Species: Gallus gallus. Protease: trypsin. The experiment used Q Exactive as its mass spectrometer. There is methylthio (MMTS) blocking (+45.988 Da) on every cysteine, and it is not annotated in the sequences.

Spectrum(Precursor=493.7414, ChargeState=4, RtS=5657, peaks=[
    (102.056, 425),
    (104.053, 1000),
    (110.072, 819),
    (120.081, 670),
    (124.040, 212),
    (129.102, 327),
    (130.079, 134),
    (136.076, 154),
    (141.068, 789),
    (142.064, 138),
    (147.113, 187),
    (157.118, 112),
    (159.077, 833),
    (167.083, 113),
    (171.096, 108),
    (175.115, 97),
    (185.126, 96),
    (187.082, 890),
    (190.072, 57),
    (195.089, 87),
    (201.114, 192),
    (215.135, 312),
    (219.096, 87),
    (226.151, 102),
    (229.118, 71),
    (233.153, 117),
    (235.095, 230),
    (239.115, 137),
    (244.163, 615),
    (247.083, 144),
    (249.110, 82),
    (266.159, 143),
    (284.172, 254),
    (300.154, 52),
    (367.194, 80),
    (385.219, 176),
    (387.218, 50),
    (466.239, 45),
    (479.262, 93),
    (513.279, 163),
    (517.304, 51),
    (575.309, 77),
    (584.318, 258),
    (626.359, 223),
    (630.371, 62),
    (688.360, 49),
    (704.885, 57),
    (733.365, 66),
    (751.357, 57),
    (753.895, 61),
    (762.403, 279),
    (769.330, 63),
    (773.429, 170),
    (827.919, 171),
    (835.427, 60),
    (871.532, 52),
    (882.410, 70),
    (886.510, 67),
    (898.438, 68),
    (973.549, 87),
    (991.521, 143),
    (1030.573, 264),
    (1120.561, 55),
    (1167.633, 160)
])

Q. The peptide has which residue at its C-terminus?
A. Residue: lysine (K).

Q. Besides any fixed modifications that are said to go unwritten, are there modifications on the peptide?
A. None to report.

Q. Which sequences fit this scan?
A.
* GEMMDLQHGSLFLQTHK [very high, 99%]

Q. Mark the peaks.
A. 102.056 [imm E], 104.053 [imm M], 110.072 [imm H], 120.081 [imm F], 129.102 [y1-H2O], 147.113 [y1], 159.077 [a2], 195.089 [int HG], 229.118 [int DL], 239.115 [int TH], 284.172 [y2], 385.219 [y3], 387.218 [y6++], 513.279 [y4], 575.309 [y10-H2O++], 584.318 [y10++], 626.359 [y5], 704.885 [y12++], 753.895 [y13-NH3++], 762.403 [y13++], 773.429 [y6], 827.919 [y14++], 886.510 [y7], 973.549 [y8], 1030.573 [y9], 1167.633 [y10]

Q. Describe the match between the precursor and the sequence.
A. The theoretical m/z is 493.7408, which gives an error of +1.1 ppm.

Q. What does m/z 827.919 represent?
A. m/z 827.919 is y14++: the last 14 residues (MDLQHGSLFLQTHK), charge 2+.

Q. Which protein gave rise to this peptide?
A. L-lactate dehydrogenase B chain (LDHB, P00337), residues 60 to 76.